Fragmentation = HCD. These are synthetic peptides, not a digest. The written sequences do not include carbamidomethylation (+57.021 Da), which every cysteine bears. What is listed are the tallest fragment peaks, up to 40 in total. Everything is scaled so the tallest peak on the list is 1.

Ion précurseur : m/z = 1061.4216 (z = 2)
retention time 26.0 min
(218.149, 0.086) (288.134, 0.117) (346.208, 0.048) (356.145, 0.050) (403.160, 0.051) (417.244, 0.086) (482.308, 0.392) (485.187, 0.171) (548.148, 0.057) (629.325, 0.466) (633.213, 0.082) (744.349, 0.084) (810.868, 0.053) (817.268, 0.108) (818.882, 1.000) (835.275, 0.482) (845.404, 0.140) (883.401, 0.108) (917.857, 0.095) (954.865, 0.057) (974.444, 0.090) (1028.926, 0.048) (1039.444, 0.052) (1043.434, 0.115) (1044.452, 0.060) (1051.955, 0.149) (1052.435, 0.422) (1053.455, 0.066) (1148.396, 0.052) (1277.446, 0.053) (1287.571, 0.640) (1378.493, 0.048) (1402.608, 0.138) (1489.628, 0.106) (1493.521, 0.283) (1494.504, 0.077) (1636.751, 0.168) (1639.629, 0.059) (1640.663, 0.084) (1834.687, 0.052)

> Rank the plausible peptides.
TWDDDSDPESETDPDAQAK
How sure: near certain, 99%

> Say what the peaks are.
y2 218.149, y3 346.208, y4 417.244, y6 629.325, y7 744.349, y8 845.404, y9 974.444, y12 1287.571, y13 1402.608, y14 1489.628, y17 1834.687, y17²⁺ 917.857, b2 288.134, b3 403.160, b5 633.213, b7 835.275, b10 1148.396, b11 1277.446, b12 1378.493, b13 1493.521, y10-NH3 1044.452, b7-H2O 817.268

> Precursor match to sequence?
From the calculated m/z, 1061.4220, an error of -0.4 ppm follows.

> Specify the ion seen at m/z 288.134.
It is b2 at m/z 288.134: the first 2 residues (TW), charge 1+.

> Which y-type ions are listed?
y2, y3, y4, y6, y7, y8, y9, y12, y13, y14 and y17.

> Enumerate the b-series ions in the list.
b2, b3, b5, b7, b10, b11, b12 and b13.